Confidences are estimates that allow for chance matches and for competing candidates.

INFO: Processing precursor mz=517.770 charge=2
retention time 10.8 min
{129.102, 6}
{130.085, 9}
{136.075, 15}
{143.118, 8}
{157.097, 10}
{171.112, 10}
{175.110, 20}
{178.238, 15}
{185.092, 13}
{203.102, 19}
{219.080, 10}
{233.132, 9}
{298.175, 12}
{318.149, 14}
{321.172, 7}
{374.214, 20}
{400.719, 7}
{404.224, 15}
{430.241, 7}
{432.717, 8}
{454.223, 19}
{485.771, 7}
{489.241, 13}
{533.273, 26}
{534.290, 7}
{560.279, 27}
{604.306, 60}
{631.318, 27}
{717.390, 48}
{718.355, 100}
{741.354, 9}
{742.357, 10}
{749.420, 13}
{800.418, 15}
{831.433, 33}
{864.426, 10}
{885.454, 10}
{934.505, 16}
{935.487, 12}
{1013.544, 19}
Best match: VAM(ox)LAESAAR
Posterior probability: 99%
Mods: oxidation on M3
Calculated mass: 1033.5226 Da
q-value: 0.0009
From protein: Uncharacterized protein (I4F81_004533, A0ACC3BWP6)
Residues: 389-398
Neutral mass: 1033.525 Da
Order not shown by the fragments: V1-A2, A8-R10
Peak assignments: 404.224 is y4 | 533.273 is y5 | 604.306 is y6 | 717.390 is y7 | 864.426 is y8 | 432.717 is y8++ | 171.112 is b2 | 318.149 is b3 | 631.318 is b6 | 718.355 is b7 | 400.719 is y8-CH4SO++ | 143.118 is a2 | 485.771 is parent-CH4SO++ | 219.080 is AM(ox) internal

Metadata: Sampled organism(s): Pyropia haitanensis. Sample details: material: thalli; treatment: hydrated (control). Proteolytic enzyme: trypsin. Instrument: Orbitrap Fusion Lumos (fragmentation by HCD).